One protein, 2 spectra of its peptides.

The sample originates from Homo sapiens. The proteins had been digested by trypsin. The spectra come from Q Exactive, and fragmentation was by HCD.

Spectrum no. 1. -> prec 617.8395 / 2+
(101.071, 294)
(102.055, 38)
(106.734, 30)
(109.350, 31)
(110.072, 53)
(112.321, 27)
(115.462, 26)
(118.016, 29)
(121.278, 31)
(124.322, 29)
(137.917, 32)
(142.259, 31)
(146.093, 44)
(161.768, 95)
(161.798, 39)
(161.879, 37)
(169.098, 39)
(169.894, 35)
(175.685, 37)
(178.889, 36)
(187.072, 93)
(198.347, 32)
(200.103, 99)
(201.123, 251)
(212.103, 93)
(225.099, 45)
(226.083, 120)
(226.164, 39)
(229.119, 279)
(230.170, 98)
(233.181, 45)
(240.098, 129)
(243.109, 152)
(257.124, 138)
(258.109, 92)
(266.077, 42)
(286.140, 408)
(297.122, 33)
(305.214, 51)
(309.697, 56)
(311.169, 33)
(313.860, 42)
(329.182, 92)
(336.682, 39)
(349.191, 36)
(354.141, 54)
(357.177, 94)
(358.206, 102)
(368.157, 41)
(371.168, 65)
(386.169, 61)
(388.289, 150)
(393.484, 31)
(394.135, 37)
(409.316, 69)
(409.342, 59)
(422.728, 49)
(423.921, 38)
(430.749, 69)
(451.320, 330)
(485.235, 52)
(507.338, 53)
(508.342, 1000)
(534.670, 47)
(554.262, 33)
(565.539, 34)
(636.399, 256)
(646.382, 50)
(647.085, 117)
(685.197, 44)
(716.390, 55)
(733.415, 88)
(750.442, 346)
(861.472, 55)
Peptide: VEGAQNQGK[TMTpro]
Chance of being right: 99%
Peak annotations: 101.071: imm. Q; 102.055: imm. E; 187.072: internal EG; 200.103: internal AQ; 201.123: a2; 229.119: b2; 240.098: internal EGA-H2O; 243.109: internal QN; 257.124: internal GAQ; 258.109: internal EGA; 286.140: b3; 305.214: intact tag; 329.182: a4; 357.177: b4; 371.168: internal QNQ; 386.169: internal EGAQ; 451.320: y1; 485.235: b5; 508.342: y2; 636.399: y3; 733.415: y4-NH3; 750.442: y4; 861.472: y5-NH3

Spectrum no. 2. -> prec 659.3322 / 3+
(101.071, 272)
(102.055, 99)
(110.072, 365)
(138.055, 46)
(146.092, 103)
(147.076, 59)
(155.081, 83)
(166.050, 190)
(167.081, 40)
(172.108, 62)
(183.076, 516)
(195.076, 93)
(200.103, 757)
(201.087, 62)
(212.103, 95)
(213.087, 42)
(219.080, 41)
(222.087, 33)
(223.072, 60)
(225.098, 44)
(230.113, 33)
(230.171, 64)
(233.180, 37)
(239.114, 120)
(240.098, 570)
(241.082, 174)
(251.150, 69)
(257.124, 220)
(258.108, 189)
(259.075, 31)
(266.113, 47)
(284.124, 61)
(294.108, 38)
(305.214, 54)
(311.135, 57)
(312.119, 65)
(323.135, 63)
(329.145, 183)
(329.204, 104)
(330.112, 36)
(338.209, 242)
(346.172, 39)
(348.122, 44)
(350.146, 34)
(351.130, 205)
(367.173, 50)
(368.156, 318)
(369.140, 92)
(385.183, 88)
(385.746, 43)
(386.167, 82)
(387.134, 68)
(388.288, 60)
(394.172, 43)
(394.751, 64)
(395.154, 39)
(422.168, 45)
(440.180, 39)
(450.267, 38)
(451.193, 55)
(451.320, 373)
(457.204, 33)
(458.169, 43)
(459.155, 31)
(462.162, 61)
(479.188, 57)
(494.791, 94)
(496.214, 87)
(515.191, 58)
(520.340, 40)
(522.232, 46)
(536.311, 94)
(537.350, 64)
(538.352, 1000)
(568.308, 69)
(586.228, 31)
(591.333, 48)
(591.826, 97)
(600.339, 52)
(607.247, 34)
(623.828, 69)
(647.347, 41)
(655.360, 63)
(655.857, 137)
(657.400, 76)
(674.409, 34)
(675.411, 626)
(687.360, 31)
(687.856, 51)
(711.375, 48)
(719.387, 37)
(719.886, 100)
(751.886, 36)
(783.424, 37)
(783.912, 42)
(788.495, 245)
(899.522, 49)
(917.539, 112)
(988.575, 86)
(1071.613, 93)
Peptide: AQEQQQQM[Oxidation]AELHSK[TMTpro]
Chance of being right: 99%
Peak annotations: 101.071: imm. Q; 102.055: imm. E; 110.072: imm. H; 172.108: a2; 183.076: b2-NH3; 200.103: b2; 201.087: internal AE; 219.080: internal M[Oxidation]A; 225.098: internal HS; 230.113: internal QE-CO; 240.098: internal QE-H2O; 251.150: internal LH; 257.124: internal QQ; 258.108: internal QE; 305.214: intact tag; 311.135: b3-H2O; 312.119: b3-NH3; 329.145: b3; 329.204: y3-H2O(2+); 330.112: internal M[Oxidation]AE-H2O; 338.209: y3(2+); 348.122: internal M[Oxidation]AE; 368.156: internal QEQ-H2O; 385.183: internal QQQ; 385.746: y4-H2O(2+); 386.167: internal QEQ; 394.751: y4(2+); 440.180: b4-NH3; 450.267: y5-H2O(2+); 451.320: y1; 457.204: b4; 494.791: y6(2+); 520.340: y2-H2O; 536.311: y7-CH4SO(2+); 538.352: y2; 568.308: y7(2+); 623.828: y8-NH3(2+); 657.400: y3-H2O; 675.411: y3; 687.360: y9-H2O(2+); 687.856: y9-NH3(2+); 751.886: y10-NH3(2+); 788.495: y4; 899.522: y5-H2O; 917.539: y5; 988.575: y6; 1071.613: y7-CH4SO

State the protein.
Ribosome-binding protein 1 (RRBP1, Q9P2E9).

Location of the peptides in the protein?
VEGAQNQGK (302-310), AQEQQQQMAELHSK (908-921).

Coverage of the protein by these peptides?
Sequence coverage: 23/1410 residues, 2%.